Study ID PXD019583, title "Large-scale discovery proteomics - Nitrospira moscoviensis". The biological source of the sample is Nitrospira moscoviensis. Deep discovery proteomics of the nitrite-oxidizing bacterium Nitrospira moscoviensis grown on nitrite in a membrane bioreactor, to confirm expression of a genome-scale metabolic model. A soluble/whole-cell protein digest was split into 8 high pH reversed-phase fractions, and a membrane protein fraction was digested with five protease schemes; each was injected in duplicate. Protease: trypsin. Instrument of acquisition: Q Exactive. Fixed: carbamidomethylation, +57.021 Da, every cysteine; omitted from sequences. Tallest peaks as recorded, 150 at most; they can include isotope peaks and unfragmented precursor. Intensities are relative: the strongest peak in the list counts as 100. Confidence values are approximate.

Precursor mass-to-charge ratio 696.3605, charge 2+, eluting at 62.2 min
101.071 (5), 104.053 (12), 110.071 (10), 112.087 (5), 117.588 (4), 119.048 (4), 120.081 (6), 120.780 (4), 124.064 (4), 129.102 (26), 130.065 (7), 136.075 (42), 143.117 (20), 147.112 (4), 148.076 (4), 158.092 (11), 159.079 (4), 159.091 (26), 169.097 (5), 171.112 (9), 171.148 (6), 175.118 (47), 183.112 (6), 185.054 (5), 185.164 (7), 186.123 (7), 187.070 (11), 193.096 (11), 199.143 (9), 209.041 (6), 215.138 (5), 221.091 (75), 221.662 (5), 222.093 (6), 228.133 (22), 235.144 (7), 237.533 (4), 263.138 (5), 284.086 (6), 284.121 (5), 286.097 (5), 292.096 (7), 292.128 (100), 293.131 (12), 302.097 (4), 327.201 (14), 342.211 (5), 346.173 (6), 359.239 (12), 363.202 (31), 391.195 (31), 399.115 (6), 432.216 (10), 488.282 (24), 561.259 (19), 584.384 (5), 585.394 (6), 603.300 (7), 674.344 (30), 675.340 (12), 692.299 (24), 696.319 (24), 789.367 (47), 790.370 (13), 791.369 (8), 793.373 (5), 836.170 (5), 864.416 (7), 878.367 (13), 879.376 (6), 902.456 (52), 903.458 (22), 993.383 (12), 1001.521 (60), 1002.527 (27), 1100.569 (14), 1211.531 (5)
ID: YGAVVIDADELAR [99%]
Calculated mass: 1390.7092 Da; Precursor error: -2.0 ppm; Cleavages seen: 9 of 12; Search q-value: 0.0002; Protein: Dephospho-CoA kinase (coaE, A0A0K2G924); Residues: 24-36; Precursor neutral mass: 1390.706 Da
What each peak is: R-NH3 immonium 112.087, Y immonium 136.075, AV-CO internal 143.117, y1-NH3 158.092, AV internal 171.112, VV-CO internal 171.148, y1 175.118, DA internal 187.070, a2 193.096, VV internal 199.143, b2 221.091, b2 M+1 222.093, GAV internal 228.133, b3 292.128, b3 M+1 293.131, DAD internal 302.097, GAVV internal 327.201, y3-NH3 342.211, y3 359.239, a4 363.202, b4 391.195, y4 488.282, y6 674.344, y7 789.367, y7 M+1 790.370, y7 M+2 791.369, y8 902.456, y8 M+1 903.458, y9 1001.521, y9 M+1 1002.527